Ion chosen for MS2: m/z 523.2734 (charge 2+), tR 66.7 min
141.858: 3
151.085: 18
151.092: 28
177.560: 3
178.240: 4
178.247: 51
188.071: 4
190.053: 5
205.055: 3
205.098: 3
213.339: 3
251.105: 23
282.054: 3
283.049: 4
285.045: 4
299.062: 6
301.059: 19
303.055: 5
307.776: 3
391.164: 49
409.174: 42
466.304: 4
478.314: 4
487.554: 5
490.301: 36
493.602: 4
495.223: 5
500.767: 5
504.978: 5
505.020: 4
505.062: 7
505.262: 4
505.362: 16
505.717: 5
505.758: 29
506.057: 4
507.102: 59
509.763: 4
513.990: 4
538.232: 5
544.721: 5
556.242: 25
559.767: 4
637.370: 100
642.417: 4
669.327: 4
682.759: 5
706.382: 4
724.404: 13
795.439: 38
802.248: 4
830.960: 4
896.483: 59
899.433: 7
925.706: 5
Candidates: {"KTFLFSATM": "99%"}
Monoisotopic mass: 1044.5314 Da | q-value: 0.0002 | Protein match: Probable ATP-dependent RNA helicase DDX47 (DDX47, Q9H0S4) | Species: Homo sapiens | Neutral mass: 1044.532 Da | Order not shown by the fragments: K1-F3
Fragment annotation:
y2	251.11
y4-H2O	391.16
y4	409.17
b4	490.30
y5-H2O	538.23
y5	556.24
b5	637.37
y6	669.33
b6	724.40
b7	795.44
b8	896.48
y8-H2O	899.43

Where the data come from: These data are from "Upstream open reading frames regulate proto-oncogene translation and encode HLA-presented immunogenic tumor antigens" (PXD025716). Sample origin: Homo sapiens. Conditions of this sample: material: CD34-enriched hematopoietic progenitor cells from mobilized blood; clinical group: benign (no hematological malignancy); extract: HLA class I peptides (W6/32 immunoaffinity); method: nano-LC-MS/MS, Orbitrap Fusion Lumos, CID, positive. The spectra come from peptides that were not subjected to protease digestion. These are CID spectra.